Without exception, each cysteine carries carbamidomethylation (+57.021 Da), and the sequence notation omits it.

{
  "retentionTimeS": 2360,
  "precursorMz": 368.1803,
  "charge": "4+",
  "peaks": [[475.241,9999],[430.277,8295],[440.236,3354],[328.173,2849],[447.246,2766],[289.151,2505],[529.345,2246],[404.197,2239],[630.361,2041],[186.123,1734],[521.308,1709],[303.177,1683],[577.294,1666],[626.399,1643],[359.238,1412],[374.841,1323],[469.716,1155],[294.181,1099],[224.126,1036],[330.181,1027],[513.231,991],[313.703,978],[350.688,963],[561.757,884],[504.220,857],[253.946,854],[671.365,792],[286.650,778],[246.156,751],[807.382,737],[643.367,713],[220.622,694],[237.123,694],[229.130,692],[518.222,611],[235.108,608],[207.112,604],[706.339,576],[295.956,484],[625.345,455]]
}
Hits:
1. FSIPSMTEHHAGR | leaning, 70%
2. FSIPSMTQ[Deamidated]HHAGR | doubtful, 20%
Observed mass: 1468.692 Da
Peak assignments for the leading candidate: 303.177 -> y3; 440.236 -> y4; 220.622 -> y4^2; 577.294 -> y5; 289.151 -> y5^2; 706.339 -> y6; 807.382 -> y7; 404.197 -> y7^2; 469.716 -> y8^2; 513.231 -> y9^2; 561.757 -> y10^2; 374.841 -> y10^3; 235.108 -> b2; 330.181 -> b3-18; 207.112 -> a2

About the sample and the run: Material from Homo sapiens was analysed. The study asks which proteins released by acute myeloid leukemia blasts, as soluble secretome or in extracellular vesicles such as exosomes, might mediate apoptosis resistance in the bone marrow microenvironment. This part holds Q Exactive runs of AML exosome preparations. Experimental condition: material: exosomes (extracellular vesicles) from AML blasts; clinical group: acute myeloid leukemia; method: LC-MS/MS, Q Exactive. Protease for the digest: trypsin. The data were collected using HCD fragmentation.